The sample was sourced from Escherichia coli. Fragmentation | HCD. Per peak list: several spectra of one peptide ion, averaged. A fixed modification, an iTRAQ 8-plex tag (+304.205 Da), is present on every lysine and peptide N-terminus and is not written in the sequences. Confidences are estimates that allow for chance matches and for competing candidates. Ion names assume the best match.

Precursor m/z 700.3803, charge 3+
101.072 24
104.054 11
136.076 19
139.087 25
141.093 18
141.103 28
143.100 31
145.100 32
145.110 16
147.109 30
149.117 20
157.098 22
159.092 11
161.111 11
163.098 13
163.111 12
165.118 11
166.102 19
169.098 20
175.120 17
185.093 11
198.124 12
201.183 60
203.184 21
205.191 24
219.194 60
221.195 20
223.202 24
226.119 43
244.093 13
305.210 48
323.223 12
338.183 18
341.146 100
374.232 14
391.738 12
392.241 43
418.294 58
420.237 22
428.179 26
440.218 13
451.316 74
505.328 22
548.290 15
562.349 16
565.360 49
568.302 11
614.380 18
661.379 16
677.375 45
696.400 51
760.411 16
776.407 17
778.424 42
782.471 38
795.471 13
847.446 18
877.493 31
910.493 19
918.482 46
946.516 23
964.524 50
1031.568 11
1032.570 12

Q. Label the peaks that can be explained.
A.
451.316,y1 +K
565.360,y2 +N
696.400,y3 +M
795.471,y4 +V
910.493,y5 +D
568.302,y7++ +PQ
392.241,b1 +S
505.328,b2 +I
562.349,b3 +G
677.375,b4 +N(deam)
778.424,b5 +T
877.493,b6 +V
964.524,b7 +S
760.411,b5-H2O
946.516,b7-H2O
341.146,PQD internal
428.179,SPQD internal
440.218,PQDV internal
101.072,imm. Q
104.054,imm. M
305.210,whole tag

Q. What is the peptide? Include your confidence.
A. SIGN(deam)TVSPQDVMNK - 99%

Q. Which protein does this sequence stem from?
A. Isoleucine--tRNA ligase (ileS, P00956), residues 606 to 619.

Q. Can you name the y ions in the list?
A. y1, y2, y3, y4, y5 and y7.